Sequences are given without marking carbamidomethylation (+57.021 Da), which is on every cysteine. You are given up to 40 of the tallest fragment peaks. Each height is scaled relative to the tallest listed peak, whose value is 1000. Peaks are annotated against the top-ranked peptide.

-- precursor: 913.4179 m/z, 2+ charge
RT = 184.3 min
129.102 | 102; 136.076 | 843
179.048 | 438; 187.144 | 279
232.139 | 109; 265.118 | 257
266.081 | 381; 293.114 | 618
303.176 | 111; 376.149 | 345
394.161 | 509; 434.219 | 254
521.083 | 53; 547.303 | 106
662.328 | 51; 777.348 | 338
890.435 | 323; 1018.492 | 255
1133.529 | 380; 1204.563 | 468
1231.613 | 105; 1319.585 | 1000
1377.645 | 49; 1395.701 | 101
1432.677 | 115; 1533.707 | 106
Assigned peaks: 1319.585 is y12+, 136.076 is imm Y, 293.114 is b2+, 394.161 is b3+, 1204.563 is y11+, 1133.529 is y10+, 376.149 is b3-H2O+, 777.348 is y7+, 890.435 is y8+, 265.118 is a2+, 1018.492 is y9+, 434.219 is y4+, 1432.677 is y13+, 303.176 is y3+, 232.139 is y2+, 547.303 is y5+, 1533.707 is y14+, 662.328 is y6+
What it could be:
- YETIDADQIDDIMAGR, confident, 99%
Monoisotopic mass: 1824.8200 Da
Share of listed intensity explained: 80%
Bond coverage: 13 of 15
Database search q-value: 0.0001
Organism: Pseudomonas putida

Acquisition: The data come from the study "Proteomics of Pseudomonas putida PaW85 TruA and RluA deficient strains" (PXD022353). Species of origin: Pseudomonas putida KT2440. Sample conditions: strain: PaW85 (KT2440 isogenic); material: whole cells; genotype: truA deletion; medium: M9 glucose + casamino acids; time: mid-log phase. The peptides come from proteins digested with trypsin. MS instrument: LTQ Orbitrap XL.